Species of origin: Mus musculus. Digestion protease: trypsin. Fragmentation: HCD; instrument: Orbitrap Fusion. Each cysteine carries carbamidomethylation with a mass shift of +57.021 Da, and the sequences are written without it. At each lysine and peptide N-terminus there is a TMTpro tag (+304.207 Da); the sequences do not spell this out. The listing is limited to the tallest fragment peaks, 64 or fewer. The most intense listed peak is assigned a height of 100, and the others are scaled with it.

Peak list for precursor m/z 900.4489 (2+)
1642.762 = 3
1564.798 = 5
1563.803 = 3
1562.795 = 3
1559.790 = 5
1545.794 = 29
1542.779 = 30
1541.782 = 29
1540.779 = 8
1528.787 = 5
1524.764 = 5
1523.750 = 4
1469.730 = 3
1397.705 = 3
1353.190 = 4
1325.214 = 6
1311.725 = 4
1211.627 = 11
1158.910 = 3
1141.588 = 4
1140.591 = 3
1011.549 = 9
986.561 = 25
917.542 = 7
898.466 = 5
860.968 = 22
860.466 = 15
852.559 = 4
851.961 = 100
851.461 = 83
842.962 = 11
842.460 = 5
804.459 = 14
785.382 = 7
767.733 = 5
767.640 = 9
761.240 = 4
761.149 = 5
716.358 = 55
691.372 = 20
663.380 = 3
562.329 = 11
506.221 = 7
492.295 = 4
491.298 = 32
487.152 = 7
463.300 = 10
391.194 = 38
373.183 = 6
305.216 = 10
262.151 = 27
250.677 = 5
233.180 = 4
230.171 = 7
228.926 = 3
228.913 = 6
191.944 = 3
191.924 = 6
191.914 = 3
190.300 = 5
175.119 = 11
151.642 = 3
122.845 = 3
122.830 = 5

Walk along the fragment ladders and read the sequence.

Taking the precursor at m/z 900.4489 with its charge of 2+, we get a neutral mass of 1798.883 Da.

Starting from water plus a proton (19.018), the y series reads from the C-terminus:
y1 175.119: +156.101 = R
y2 262.151: +87.032 = S
y3 391.194: +129.043 = E
y4 506.221: +115.027 = D
y6 716.358: +210.137 = a gap (could be L/I + P, in either order)
The gap from the last y ion to the whole peptide (MH+) is 1083.53, which corresponds to unidentified residues

In the b series, reading runs from the N-terminus and begins at a proton (1.007):
b1 491.298: +490.291 = W with the terminal +304.21
b2 562.329: +71.031 = A
b3 691.372: +129.043 = E
b4 804.459: +113.087 = L/I
b5 917.542: +113.083 = L/I

b 917.542 plus y 716.358 differs from the neutral mass plus two protons by 167.00 = S(+79.97)

So far the sequence reads WAELLS[Phospho]<gap 210.137>DESR, with masses in place of the unread parts. Each L may be isoleucine.

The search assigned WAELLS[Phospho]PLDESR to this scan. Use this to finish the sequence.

PL weighs 210.137, for the gap of 210.137.
Calculated mass 1798.883 Da; observed 1798.883 Da.

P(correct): 0.99
Fragment matches: 175.12 [y1+] | 262.15 [y2+] | 391.19 [y3+] | 506.22 [y4+] | 716.36 [y6+] | 491.30 [b1+] | 562.33 [b2+] | 691.37 [b3+] | 804.46 [b4+] | 917.54 [b5+] | 373.18 [y3-H2O+] | 785.38 [y7-H3PO4+] | 898.47 [y8-H3PO4+] | 1011.55 [y9-H3PO4+] | 1140.59 [y10-H3PO4+] | 1211.63 [y11-H3PO4+] | 986.56 [b6-H3PO4+] | 1311.73 [b9-H3PO4+] | 463.30 [a1+] | 663.38 [a3+] | 851.46 [parent-H3PO4++] | 305.22 [tag ion] | 851.96 [parent-H3PO4++ isotope] | 1141.59 [y10-H3PO4+ isotope]